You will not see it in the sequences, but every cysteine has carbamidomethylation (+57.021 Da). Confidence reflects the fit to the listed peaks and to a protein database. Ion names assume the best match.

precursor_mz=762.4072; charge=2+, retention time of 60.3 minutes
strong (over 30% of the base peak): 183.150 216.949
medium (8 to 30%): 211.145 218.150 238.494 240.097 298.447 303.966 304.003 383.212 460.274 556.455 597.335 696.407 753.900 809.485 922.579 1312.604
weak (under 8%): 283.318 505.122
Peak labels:
mz,ion
218.150,y2 +AK
460.274,y4 +LE
597.335,y5 +H
696.407,y6 +V
809.485,y7 +L
922.579,y8 +L
753.900,parent-NH3++
Leading candidate: ESEQQLLVHLEAK 99%
Chemical formula: C66H110N18O23
Calculated mass: 1522.7991 Da
Precursor mass error: +0.5 ppm
Matched intensity: 28%
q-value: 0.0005
From protein: G protein-coupled receptor kinase (grk1b, Q49HN0)
Residues: 148-160
Measured neutral mass: 1522.800 Da

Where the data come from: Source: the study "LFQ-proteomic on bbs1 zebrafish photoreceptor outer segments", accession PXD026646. The sample was obtained from Danio rerio. Sample conditions: material: photoreceptor outer segments (retina); genotype: wild type sibling; time: adult, 5 months; extract: sucrose gradient enriched outer segments. Digestion of the proteins employed trypsin. The spectra come from Q Exactive HF, and fragmentation was by HCD.